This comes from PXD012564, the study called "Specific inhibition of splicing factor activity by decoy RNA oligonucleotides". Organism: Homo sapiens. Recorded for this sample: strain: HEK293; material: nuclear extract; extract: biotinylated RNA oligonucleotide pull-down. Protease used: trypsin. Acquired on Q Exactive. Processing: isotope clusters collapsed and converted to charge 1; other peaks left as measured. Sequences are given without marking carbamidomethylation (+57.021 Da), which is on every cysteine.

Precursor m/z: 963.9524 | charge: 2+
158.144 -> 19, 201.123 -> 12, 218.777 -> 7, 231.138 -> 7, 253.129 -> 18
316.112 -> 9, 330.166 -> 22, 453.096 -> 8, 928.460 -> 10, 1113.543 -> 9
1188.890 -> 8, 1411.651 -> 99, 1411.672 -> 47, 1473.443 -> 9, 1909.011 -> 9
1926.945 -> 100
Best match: SLEADPNSGQSWYFLGR (90%)
Mass error: -0.3 ppm | Share of listed intensity explained: 28% | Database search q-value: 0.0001 | Order taken from the database: S1-L2, A4-D5, P6-S8, G9-Q10, S11-R17
Explained peaks: b2 at 201.12, internal-EAD at 316.11, b3 at 330.17, y7 at 928.46, y9 at 1113.54, y12 at 1411.67